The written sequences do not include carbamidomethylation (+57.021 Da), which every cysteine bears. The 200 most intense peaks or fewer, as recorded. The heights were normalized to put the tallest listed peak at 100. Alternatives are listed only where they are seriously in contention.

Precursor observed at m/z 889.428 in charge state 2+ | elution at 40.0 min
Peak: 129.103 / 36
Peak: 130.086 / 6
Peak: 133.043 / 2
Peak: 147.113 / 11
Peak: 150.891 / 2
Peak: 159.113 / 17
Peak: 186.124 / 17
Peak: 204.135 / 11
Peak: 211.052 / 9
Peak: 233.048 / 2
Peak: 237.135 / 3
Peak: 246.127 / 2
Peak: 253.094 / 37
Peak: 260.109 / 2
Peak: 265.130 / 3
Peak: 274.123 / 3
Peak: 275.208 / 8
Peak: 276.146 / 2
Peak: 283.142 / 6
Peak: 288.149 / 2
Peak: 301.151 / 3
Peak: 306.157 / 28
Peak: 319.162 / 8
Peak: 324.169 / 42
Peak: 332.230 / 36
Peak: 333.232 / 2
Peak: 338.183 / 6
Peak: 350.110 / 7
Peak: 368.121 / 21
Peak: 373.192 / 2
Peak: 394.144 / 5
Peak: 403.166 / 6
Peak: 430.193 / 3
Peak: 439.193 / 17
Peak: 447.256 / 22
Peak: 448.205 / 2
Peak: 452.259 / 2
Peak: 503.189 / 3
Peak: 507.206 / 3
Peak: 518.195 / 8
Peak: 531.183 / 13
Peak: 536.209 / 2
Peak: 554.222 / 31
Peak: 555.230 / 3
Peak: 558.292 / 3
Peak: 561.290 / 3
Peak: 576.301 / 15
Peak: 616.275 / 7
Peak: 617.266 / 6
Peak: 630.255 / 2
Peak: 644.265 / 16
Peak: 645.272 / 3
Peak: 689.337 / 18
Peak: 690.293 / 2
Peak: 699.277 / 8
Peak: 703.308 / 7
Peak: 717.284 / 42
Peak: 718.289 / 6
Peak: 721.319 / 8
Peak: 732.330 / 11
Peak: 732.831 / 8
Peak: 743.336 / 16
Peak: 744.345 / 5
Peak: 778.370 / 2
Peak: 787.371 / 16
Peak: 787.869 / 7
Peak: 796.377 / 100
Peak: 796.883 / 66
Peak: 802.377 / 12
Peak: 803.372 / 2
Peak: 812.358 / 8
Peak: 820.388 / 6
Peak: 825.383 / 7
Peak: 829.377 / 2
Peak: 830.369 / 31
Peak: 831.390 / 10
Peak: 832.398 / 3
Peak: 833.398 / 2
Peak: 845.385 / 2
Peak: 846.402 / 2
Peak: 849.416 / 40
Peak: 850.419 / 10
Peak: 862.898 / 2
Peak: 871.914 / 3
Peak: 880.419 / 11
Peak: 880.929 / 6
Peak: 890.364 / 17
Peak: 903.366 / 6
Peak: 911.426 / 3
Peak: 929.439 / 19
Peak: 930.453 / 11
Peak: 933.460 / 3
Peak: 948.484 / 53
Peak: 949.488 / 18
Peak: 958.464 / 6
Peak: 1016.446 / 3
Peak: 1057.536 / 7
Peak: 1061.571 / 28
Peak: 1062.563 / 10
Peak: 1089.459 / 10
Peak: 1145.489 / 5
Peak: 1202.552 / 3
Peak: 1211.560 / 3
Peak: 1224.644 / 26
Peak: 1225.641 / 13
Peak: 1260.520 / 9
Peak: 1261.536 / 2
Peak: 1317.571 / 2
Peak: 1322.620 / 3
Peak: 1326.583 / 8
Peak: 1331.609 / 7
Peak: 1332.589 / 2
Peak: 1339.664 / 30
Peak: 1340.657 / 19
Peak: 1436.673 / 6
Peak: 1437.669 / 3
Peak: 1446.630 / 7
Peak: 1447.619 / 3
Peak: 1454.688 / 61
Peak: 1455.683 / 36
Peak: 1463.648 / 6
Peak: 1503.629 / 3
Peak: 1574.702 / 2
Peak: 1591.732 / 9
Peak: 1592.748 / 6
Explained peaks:
| m/z | ion |
|---|---|
| 147.11 | y1 +K |
| 275.21 | y2 +K |
| 332.23 | y3 +G |
| 447.26 | y4 +D |
| 576.30 | y5 +E |
| 849.42 | y7 +CL |
| 948.48 | y8 +V |
| 1061.57 | y9 +I |
| 1224.64 | y10 +Y |
| 1339.66 | y11 +D |
| 1454.69 | y12 +D |
| 1591.73 | y13 +H |
| 796.38 | y13++ |
| 324.17 | b3 +SVH |
| 439.19 | b4 +D |
| 554.22 | b5 +D |
| 717.28 | b6 +Y |
| 830.37 | b7 +I |
| 929.44 | b8 +V |
| 1089.46 | b9 +C |
| 1202.55 | b10 +L |
| 1331.61 | b11 +E |
| 1446.63 | b12 +D |
| 1503.63 | b13 +G |
| 129.10 | y1-H2O |
| 130.09 | y1-NH3 |
| 558.29 | y5-H2O |
| 1322.62 | y11-NH3 |
| 1436.67 | y12-H2O |
| 1574.70 | y13-NH3 |
| 787.37 | y13-H2O++ |
| 306.16 | b3-H2O |
| 536.21 | b5-H2O |
| 699.28 | b6-H2O |
| 812.36 | b7-H2O |
| 911.43 | b8-H2O |
| 159.11 | a2 |
| 802.38 | a7 |
| 880.42 | parent-H2O++ |
| 186.12 | internal GK |
| 237.14 | internal VH |
| 246.13 | internal CL-CO |
| 253.09 | internal HD |
| 260.11 | internal VC |
| 274.12 | internal CL |
| 301.15 | internal DGK |
| 368.12 | internal HDD |
| 373.19 | internal IVC |
| 403.17 | internal CLE |
| 430.19 | internal EDGK |
| 507.21 | internal DDYI |
| 518.20 | internal CLED |
| 531.18 | internal HDDY |
| 133.04 | Imm-C(cam) |
| 333.23 | y3 13C |
| 555.23 | b5 13C |
| 718.29 | b6 13C |
| 787.87 | y13-H2O++ 13C |
| 796.88 | y13++ 13C |
| 850.42 | y7 13C |
| 949.49 | y8 13C |
| 1225.64 | y10 13C |
| 1340.66 | y11 13C |
| 1437.67 | y12-H2O 13C |
| 1455.68 | y12 13C |
| 1592.75 | y13 13C |
Candidate: SVHDDYIVCLEDGKK
Chance of being right: 99%
Mods: only the fixed ones; Elemental formula: C76H120N20O27S; Explained intensity: 77%; Measured neutral mass: 1776.841 Da

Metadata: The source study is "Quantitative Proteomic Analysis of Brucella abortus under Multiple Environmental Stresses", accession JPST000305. The biological source of the sample is Brucella abortus. Recorded for this sample: strain: 104-M; material: cells. Digest: trypsin. The experiment used Q Exactive as its mass spectrometer.